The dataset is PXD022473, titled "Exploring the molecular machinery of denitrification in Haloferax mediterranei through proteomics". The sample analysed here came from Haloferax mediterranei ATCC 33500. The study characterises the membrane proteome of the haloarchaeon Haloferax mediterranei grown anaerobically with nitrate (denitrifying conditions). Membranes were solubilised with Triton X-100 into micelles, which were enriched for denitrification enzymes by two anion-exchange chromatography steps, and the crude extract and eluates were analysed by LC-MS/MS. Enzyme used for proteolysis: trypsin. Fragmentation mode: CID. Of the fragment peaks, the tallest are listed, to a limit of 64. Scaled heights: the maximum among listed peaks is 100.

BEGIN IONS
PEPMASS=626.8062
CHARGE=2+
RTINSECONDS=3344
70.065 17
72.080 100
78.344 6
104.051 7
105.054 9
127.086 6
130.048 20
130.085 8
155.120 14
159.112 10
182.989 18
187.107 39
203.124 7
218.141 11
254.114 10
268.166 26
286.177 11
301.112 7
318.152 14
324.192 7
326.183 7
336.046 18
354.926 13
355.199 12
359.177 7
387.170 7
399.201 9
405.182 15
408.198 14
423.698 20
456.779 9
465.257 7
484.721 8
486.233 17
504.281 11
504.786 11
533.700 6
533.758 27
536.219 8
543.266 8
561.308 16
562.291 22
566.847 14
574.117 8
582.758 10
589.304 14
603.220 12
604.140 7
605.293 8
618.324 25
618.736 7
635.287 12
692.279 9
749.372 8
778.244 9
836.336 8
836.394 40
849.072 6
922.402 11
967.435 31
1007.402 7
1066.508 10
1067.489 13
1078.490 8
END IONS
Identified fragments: y5 (561.308); y6 (618.324); y7 (749.372); y8 (836.394); y9 (967.435); y10 (1066.508); y10 2+ (533.758); b2 (187.107); b3 (286.177); b6 (635.287); y1-NH3 (130.085); b3-H2O (268.166); b4-H2O (399.201); b5-H2O (486.233); a2 (159.112); internal SVMS (405.182); immonium P (70.065); immonium V (72.080); immonium M (104.051)
Candidate peptides:
1. VSVMSMGPPGYK (near certain, 99%)
Modified residues: none
Elemental formula: C55H89N13O16S2
Precursor mass error: -1.1 ppm
Bond coverage: 6 of 11
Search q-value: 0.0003
Observed mass: 1251.598 Da
Order taken from the database: V1-S2, P8-K12